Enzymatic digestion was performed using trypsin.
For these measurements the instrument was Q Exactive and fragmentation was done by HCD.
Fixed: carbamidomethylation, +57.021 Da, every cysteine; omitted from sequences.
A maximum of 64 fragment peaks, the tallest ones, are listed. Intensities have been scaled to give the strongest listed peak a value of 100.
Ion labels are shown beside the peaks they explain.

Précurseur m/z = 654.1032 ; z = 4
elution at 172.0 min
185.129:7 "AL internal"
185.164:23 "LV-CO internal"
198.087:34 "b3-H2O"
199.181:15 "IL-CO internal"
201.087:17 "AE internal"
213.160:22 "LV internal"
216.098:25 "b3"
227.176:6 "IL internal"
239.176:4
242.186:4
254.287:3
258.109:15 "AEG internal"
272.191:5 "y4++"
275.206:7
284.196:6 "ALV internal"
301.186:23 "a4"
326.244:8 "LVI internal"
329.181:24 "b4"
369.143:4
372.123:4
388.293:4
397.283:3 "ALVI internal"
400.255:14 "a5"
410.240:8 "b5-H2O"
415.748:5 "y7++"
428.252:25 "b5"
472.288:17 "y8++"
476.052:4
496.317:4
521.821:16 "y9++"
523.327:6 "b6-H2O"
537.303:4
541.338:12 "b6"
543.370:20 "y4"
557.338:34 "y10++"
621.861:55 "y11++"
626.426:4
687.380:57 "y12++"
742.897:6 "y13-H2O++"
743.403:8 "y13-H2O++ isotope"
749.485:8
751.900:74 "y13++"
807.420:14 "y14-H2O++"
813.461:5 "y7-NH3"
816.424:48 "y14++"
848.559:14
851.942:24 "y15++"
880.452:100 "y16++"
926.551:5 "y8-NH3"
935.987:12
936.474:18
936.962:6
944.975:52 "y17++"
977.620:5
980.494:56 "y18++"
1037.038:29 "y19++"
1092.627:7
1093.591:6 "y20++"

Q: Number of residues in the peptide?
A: Number of residues: 25.

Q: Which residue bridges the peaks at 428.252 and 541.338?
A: The distance between the peaks is 113.086, which fits the residue mass of leucine or isoleucine (L/I), 113.084.

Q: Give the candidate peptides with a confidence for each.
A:
1. GSALVILAEGAEEMEAVITADVLRR, near certain, 99%

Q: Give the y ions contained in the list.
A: y4, y7, y8, y9, y10, y11, y12, y13, y14, y15, y16, y17, y18, y19 and y20.